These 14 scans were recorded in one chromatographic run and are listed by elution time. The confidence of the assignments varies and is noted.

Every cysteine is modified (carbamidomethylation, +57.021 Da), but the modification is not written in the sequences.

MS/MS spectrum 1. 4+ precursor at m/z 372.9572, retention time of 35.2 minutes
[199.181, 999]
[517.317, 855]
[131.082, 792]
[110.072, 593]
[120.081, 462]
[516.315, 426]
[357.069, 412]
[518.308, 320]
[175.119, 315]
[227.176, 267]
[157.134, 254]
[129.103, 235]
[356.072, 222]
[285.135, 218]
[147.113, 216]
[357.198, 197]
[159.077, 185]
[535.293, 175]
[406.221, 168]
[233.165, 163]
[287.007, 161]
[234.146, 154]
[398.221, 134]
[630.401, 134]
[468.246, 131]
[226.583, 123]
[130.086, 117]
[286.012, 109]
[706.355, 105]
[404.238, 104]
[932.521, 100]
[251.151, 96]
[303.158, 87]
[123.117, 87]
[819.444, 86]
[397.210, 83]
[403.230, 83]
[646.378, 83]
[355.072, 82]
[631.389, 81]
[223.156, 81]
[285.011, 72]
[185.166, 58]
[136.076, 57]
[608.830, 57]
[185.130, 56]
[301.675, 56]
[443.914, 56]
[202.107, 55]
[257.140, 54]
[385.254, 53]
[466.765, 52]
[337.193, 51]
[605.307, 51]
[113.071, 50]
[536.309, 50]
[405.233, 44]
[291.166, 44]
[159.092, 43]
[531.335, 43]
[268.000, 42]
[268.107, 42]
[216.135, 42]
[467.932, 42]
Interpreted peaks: y1+ 147.113, y2+ 234.146, y3+ 397.210, y4+ 468.246, y5+ 605.307, y5++ 303.158, y6+ 706.355, y7+ 819.444, y8+ 932.521, y8++ 466.765, y9++ 535.293, y9+++ 357.198, y10++ 608.830, y10+++ 406.221, y11+++ 443.914, b2+ 159.077, y1-H2O+ 129.103, y1-NH3+ 130.086, y2-H2O+ 216.135, a2+ 131.082, internal LFH 398.221, immonium H 110.072, immonium F 120.081, immonium Y 136.076
Leading candidate: SALFHLITHAYSK isolated at M+1
ID confidence: very strong
Next best: none

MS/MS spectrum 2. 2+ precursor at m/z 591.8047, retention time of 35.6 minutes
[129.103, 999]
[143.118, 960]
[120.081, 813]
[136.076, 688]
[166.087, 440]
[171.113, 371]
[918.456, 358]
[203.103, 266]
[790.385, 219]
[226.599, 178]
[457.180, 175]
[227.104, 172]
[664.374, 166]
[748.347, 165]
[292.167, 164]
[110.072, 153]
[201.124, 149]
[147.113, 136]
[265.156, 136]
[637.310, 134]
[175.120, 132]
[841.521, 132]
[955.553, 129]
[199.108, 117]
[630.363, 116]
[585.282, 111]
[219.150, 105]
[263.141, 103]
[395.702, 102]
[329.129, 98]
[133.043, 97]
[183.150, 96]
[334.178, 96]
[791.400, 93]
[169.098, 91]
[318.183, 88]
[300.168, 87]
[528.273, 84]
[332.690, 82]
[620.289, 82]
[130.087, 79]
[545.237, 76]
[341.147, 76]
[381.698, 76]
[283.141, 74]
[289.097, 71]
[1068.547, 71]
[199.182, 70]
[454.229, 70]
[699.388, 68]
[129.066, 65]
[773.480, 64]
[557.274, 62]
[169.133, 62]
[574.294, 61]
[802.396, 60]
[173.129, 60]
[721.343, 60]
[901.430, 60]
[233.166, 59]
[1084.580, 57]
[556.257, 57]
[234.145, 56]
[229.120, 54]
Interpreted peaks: y1+ 166.087, y2+ 265.156, y6+ 721.343, b2+ 171.113, b3+ 334.178, b6+ 630.363, b7++ 395.702, b8+ 918.456, b8-NH3+ 901.430, a2+ 143.118, internal PA 169.098, internal CQ 289.097, internal YK 292.167, internal PAC 329.129, internal PACQV 556.257, immonium F 120.081, immonium C(cam) 133.043, immonium Y 136.076
Leading candidate: GLYKPACQVF
ID confidence: very strong
Next best: none

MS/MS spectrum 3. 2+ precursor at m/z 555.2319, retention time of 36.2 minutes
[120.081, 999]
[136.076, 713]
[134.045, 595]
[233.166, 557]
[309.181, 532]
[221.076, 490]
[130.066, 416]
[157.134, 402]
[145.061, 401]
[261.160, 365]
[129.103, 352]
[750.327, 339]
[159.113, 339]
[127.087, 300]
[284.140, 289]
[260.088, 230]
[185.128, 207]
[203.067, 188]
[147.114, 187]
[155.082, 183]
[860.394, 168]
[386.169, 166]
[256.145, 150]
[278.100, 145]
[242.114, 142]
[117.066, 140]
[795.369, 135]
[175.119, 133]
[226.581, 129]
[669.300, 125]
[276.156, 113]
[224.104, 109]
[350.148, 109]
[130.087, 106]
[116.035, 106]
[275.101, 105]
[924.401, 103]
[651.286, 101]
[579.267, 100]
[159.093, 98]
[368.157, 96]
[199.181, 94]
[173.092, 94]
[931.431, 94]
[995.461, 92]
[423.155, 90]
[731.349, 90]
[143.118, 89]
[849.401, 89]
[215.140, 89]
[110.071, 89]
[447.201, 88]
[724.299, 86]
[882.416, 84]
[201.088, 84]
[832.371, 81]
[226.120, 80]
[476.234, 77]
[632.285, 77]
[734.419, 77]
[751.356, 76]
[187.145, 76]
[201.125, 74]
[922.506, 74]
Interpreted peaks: y1+ 134.045, y2+ 221.076, y3+ 278.100, y6+ 724.299, b2+ 155.082, b3+ 242.114, b5+ 386.169, b7+ 669.300, b8+ 832.371, y1-H2O+ 116.035, y2-H2O+ 203.067, y3-H2O+ 260.088, y4-H2O+ 423.155, b3-H2O+ 224.104, b5-H2O+ 368.157, b7-H2O+ 651.286, a2+ 127.087, internal PWY 447.201, immonium Y 136.076, immonium W 159.093
Leading candidate: GPSGSPWYGSD
ID confidence: very strong
Next best: none

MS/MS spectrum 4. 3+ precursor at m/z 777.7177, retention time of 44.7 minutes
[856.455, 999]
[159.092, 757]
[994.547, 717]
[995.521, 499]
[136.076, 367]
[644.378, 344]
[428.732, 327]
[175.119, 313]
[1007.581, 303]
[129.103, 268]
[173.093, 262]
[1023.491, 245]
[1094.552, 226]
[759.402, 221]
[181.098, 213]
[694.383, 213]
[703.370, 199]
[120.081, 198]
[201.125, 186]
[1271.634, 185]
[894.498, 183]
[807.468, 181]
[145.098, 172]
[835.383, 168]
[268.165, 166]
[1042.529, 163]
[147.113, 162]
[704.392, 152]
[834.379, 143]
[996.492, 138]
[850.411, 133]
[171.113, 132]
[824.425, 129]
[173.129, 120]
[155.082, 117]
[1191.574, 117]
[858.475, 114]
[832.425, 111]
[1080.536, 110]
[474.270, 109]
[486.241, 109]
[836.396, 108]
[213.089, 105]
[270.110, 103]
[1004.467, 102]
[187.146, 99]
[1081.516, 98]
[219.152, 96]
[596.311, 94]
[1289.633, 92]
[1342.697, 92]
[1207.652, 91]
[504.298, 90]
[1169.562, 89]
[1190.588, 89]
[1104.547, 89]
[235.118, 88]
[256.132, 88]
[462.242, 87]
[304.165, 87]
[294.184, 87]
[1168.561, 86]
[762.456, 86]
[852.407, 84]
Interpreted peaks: y1+ 175.119, y2+ 304.165, y4+ 474.270, y5++ 294.184, y6+ 644.378, y7+ 759.402, y8+ 856.455, y8++ 428.732, y9+ 1042.529, y12+ 1271.634, y13+ 1342.697, y16++ 824.425, y20++ 1023.491, b2+ 173.093, b14+ 1289.633, b2-H2O+ 155.082, b3-H2O+ 268.165, b10-H2O++ 486.241, b17-H2O++ 835.383, a2+ 145.098, internal LG 171.113, internal PD 213.089, internal PH 235.118, internal GPD 270.110, immonium W 159.092
Leading candidate: ATLGPDEPHAAGTAWPDGIVAER
ID confidence: very strong
Next best: none

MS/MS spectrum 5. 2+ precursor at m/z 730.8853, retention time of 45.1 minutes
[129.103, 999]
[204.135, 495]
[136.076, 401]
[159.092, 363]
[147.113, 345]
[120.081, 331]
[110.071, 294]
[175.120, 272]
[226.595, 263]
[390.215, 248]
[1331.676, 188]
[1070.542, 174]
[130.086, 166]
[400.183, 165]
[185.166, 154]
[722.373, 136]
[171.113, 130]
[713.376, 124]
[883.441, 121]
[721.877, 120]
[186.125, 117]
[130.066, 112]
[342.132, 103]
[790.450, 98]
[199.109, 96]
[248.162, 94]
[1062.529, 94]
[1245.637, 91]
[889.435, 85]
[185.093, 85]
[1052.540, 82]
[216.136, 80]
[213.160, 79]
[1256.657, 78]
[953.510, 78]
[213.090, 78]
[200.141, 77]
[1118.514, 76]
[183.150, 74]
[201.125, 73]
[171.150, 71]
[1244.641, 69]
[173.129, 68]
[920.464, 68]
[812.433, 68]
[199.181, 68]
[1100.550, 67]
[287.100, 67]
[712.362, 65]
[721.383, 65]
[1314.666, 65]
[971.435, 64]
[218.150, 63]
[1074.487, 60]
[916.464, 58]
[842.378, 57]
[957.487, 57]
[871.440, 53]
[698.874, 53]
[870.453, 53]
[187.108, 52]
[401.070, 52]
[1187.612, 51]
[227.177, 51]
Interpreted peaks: y1+ 147.113, y2+ 204.135, y3+ 390.215, y7+ 790.450, y8+ 953.510, y10+ 1187.612, y11+ 1244.641, y12+ 1331.676, b2+ 216.136, b10+ 1070.542, y1-H2O+ 129.103, y1-NH3+ 130.086, y2-H2O+ 186.125, y2-NH3+ 187.108, b2-NH3+ 199.109, b10-H2O+ 1052.540, precursor-H2O++ 721.383, precursor-NH3++ 721.877, internal SL-CO 173.129, internal SL 201.125, immonium F 120.081, immonium Y 136.076, immonium W 159.092, precursor-NH3++ isotope 722.373, y11+ isotope 1245.637
Leading candidate: KSGSFYSLSLWGK isolated at M+1
ID confidence: very strong
Next best: none

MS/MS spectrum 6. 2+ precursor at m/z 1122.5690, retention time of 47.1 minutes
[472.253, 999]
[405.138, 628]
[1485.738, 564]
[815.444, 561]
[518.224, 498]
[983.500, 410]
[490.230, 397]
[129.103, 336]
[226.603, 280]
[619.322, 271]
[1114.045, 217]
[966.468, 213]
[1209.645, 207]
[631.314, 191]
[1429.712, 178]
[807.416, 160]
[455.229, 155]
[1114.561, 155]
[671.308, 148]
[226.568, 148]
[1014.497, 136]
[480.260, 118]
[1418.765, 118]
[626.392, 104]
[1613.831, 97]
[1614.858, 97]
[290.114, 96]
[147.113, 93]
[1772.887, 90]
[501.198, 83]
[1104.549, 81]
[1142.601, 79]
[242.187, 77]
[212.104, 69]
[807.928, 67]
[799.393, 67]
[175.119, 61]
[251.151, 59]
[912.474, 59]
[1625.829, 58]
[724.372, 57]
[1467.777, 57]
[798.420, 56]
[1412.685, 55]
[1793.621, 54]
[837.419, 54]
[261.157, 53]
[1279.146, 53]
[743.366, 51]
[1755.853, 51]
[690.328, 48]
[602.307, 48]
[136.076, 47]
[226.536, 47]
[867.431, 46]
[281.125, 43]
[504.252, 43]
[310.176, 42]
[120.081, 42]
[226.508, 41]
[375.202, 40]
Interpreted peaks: y1+ 147.113, y2+ 261.157, y3+ 375.202, y4+ 472.253, y5+ 619.322, y7+ 815.444, y14+ 1485.738, y14++ 743.366, y15+ 1613.831, y15++ 807.416, b2+ 290.114, b3+ 405.138, b4+ 518.224, b5+ 631.314, b13+ 1429.712, b15+ 1625.829, b16+ 1772.887, y1-H2O+ 129.103, y4-NH3+ 455.229, y7-NH3+ 798.420, y9-NH3+ 1014.497, b9-NH3+ 983.500, b13-NH3+ 1412.685, b16-NH3+ 1755.853, a4+ 490.230, precursor-NH3++ 1114.045, internal PN 212.104, internal IK 242.187, immonium F 120.081
Leading candidate: W(diox)ADIIKPGSVNTDPVFPNNK
ID confidence: strong
Next best: none

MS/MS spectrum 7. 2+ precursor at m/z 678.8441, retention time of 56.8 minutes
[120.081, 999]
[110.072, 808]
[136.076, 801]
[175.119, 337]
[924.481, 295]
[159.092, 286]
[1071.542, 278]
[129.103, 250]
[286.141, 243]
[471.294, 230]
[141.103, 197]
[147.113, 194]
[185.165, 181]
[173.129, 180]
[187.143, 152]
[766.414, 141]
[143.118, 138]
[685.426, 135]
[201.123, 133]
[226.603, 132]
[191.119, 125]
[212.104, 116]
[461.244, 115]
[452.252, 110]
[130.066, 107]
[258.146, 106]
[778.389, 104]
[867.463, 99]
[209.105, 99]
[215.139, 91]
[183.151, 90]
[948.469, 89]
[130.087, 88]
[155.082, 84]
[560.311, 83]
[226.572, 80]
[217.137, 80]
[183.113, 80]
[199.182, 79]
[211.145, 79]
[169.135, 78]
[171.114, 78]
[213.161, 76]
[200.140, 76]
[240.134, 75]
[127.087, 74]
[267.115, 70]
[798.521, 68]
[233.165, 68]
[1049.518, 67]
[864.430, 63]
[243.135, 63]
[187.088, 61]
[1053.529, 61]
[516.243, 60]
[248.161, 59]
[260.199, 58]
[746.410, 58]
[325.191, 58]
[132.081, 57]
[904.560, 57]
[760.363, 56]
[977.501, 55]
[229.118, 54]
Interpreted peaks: y1+ 147.113, y2+ 248.161, y4+ 452.252, y8+ 766.414, y9+ 867.463, y10+ 924.481, y11+ 1071.542, b3+ 286.141, y1-H2O+ 129.103, y1-NH3+ 130.087, a3+ 258.146, immonium F 120.081
Leading candidate: DGIFGTSGGIGFTK
ID confidence: very strong
Next best: none

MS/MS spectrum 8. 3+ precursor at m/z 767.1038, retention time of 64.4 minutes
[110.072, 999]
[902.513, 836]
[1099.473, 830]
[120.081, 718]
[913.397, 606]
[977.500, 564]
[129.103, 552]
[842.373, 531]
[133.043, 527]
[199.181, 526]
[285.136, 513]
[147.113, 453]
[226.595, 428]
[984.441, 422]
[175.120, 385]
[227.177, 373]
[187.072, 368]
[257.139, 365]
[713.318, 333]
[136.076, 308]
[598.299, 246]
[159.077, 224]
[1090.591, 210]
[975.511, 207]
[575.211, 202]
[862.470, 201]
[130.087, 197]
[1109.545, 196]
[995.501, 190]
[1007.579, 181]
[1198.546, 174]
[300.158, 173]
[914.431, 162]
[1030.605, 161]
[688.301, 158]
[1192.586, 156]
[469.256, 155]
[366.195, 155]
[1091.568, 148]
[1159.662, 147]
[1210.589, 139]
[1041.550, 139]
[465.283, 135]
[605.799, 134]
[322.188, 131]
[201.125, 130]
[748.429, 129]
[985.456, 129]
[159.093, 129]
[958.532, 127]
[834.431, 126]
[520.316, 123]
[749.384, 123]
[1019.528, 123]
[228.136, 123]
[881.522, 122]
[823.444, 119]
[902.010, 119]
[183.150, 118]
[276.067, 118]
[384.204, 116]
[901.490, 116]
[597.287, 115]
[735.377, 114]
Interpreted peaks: y1+ 175.120, y7+ 902.513, y8+ 1030.605, y15++ 901.490, y17++ 1007.579, b2+ 285.136, b3+ 384.204, b8+ 881.522, b9+ 1041.550, b3-H2O+ 366.195, a2+ 257.139, immonium H 110.072, immonium F 120.081, immonium C(cam) 133.043
Leading candidate: HFVLLSAICVQKPLLEFQR isolated at M+1
ID confidence: strong
Next best: none

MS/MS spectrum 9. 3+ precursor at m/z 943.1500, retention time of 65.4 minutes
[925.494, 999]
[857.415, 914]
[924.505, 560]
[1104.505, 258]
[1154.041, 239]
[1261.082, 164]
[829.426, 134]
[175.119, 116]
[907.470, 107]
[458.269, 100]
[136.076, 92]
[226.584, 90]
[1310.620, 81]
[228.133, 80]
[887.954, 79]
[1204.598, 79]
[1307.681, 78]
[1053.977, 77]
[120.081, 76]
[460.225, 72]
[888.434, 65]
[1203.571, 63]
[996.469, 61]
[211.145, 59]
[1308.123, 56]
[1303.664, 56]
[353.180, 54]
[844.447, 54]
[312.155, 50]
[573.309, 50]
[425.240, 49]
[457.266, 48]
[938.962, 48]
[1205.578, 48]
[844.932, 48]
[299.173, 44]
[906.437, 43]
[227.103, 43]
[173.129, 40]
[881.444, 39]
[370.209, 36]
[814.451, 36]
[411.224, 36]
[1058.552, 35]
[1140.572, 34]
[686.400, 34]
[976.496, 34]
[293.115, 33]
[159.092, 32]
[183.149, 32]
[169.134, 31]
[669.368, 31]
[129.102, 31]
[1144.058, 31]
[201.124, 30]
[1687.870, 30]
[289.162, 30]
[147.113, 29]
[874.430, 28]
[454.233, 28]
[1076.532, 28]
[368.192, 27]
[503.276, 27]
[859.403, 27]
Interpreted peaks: y1+ 147.113, y9+ 1076.532, y11+ 1204.598, y12+ 1303.664, y16+ 1687.870, y16++ 844.447, y17++ 887.954, y20++ 1058.552, b2+ 228.133, b3+ 299.173, b10+ 1140.572, y1-H2O+ 129.102, b4-H2O+ 368.192, immonium F 120.081, immonium Y 136.076
Leading candidate: LNASYYQ(deam)IVSPSTVVGAEISHNFTTK
ID confidence: moderate
Next best: LNASYYQIVSPSTVVGAEISHNFTTK isolated at M+1, very weak

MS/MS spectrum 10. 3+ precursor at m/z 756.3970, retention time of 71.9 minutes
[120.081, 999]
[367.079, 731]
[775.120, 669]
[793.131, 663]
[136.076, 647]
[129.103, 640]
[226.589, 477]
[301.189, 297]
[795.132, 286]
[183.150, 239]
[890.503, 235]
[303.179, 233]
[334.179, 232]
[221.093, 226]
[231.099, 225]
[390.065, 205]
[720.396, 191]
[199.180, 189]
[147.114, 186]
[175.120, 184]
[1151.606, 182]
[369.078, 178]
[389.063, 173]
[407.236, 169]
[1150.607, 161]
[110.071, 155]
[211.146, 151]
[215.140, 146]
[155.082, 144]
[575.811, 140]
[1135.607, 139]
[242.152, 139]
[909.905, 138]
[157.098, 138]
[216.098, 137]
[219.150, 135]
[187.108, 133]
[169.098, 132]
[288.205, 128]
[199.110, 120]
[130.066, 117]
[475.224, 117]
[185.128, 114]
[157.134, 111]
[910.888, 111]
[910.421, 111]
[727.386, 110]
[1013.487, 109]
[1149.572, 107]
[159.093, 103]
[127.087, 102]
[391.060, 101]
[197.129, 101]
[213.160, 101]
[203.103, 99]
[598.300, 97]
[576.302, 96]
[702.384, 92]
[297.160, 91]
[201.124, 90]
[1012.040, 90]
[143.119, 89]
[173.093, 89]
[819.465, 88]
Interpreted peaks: y1+ 147.114, y3+ 407.236, y6+ 720.396, y7+ 819.465, y8+ 890.503, y11+ 1135.607, b2+ 231.099, y1-H2O+ 129.103, y6-H2O+ 702.384, b11-H2O+ 1013.487, a2+ 203.103
Leading candidate: TETNIASGAVSVSSAAVELALM(ox)K isolated at M+2
ID confidence: strong
Next best: none

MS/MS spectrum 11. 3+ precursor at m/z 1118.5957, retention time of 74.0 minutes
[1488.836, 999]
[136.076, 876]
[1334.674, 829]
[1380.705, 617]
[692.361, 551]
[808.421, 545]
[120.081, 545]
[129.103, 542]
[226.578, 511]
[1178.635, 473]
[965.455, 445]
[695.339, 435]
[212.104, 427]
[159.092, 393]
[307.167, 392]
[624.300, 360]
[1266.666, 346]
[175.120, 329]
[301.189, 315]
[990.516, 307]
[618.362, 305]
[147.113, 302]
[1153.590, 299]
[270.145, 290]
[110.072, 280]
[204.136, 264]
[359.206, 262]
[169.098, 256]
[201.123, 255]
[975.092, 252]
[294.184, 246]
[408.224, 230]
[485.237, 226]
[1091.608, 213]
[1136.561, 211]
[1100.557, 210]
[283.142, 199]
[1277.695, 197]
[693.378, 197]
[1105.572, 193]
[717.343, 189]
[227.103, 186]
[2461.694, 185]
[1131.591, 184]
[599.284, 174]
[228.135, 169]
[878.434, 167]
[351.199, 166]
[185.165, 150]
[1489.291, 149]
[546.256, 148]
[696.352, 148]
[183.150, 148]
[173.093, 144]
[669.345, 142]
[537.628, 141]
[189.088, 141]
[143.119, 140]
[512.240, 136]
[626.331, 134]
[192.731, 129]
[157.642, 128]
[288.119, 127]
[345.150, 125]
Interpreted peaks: y1+ 147.113, y2+ 294.184, y6+ 624.300, y7+ 695.339, y8+ 808.421, y11+ 1091.608, y12+ 1178.635, y13+ 1277.695, b3+ 301.189, b9+ 990.516, b10+ 1153.590, b11+ 1266.666, b12+ 1380.705, b21++ 1131.591, y1-H2O+ 129.103, b10-NH3+ 1136.561, internal PAT 270.145, internal NPA 283.142, internal PATSQ 485.237, immonium F 120.081, immonium Y 136.076
Leading candidate: KTAELATQFYINPATSQPNVSGLILAGSADFK isolated at M+1
ID confidence: strong
Next best: none

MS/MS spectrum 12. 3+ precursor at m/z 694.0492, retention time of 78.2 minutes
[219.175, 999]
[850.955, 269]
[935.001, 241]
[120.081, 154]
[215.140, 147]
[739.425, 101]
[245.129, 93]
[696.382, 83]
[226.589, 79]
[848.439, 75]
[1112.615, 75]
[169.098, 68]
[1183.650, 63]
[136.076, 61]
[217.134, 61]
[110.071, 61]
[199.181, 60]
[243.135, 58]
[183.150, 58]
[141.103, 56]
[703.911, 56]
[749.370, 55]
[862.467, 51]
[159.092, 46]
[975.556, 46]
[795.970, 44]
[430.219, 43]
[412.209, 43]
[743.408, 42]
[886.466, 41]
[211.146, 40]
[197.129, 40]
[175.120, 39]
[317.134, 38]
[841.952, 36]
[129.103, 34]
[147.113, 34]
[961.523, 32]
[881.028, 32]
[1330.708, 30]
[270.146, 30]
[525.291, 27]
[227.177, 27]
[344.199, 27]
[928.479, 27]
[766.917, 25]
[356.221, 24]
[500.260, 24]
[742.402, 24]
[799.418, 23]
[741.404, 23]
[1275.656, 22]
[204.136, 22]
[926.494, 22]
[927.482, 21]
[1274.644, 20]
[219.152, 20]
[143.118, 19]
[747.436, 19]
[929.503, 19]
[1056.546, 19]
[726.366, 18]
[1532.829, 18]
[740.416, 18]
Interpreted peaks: y1+ 147.113, y2+ 204.136, y7+ 740.416, y8+ 926.494, b2+ 243.135, b3+ 356.221, y1-H2O+ 129.103, a2+ 215.140, immonium H 110.071, immonium F 120.081, immonium W 159.092
Leading candidate: Q(deam)ILIEPIFAQWIQSAHGK
ID confidence: very weak
Next best: none

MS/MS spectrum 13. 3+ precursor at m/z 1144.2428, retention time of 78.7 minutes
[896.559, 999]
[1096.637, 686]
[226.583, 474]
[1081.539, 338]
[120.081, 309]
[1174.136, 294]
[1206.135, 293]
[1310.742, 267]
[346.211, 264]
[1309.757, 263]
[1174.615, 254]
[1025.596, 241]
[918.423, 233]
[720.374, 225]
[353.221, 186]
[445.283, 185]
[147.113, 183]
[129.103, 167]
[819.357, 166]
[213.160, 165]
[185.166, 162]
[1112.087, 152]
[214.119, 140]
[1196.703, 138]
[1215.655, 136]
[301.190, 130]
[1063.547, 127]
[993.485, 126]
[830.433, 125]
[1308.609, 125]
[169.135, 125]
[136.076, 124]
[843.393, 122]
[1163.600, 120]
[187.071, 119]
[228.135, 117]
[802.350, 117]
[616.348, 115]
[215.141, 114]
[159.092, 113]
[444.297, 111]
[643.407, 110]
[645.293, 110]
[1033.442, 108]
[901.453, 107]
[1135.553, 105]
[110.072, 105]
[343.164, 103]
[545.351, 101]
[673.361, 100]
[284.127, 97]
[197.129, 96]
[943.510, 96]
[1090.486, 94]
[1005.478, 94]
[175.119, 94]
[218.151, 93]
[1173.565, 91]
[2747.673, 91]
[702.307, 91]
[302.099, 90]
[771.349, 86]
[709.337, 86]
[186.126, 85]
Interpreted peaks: y1+ 147.113, y2+ 218.151, y4+ 346.211, y5+ 445.283, y7+ 643.407, y10+ 896.559, y11+ 1025.596, y12+ 1096.637, y14+ 1309.757, y23++ 1112.087, b2+ 213.160, b8+ 819.357, b9+ 918.423, b10+ 1033.442, y1-H2O+ 129.103, a2+ 185.166, internal VGA 228.135, internal EGD 302.099, internal DIN 343.164, internal PGVV 353.221
Leading candidate: LVSEGDSMVDSSVVDSVDADINVAEPGVVVVGAAK isolated at M+1
ID confidence: strong
Next best: none

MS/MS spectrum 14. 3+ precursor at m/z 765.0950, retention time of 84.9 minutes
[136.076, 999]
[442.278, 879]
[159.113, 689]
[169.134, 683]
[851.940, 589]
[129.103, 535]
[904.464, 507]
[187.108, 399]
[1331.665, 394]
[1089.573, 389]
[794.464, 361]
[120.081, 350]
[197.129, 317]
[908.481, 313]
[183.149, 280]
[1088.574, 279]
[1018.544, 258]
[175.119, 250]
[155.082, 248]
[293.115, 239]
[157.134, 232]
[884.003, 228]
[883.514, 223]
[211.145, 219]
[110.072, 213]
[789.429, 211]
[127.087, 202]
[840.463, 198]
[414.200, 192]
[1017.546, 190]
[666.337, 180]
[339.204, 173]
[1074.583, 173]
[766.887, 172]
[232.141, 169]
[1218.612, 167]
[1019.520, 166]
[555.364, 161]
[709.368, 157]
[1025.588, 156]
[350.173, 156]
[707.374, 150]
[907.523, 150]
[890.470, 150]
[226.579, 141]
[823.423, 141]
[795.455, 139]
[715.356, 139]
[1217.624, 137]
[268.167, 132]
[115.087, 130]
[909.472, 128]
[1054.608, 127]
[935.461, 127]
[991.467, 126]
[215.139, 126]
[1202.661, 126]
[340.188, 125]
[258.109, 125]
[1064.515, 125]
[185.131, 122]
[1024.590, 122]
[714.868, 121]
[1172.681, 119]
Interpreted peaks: y10+ 1172.681, y16++ 884.003, b4+ 414.200, b10-NH3+ 991.467, a2+ 129.103
Leading candidate: GVQEIPPN(deam)ATIELDIELLSIK
ID confidence: very weak
Next best: GVQEIPPNATIELDIELLSIK isolated at M+1, very weak

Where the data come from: This sample is of Arabidopsis thaliana origin. Thylakoid proteins reduced (TCEP), alkylated (iodoacetamide), trypsin in-solution digest, C18 desalting; nano-LC (Ultimate 3000, PepMap C18) on Orbitrap Exploris 240 with a long acetonitrile gradient; 15N metabolic labelling for turnover. Experimental condition: strain: Col-0; genotype: wild type; treatment: 15N metabolic labelling. Protein digestion was performed with trypsin. The fragmentation method was HCD, and the measurements were made on Orbitrap Exploris 240.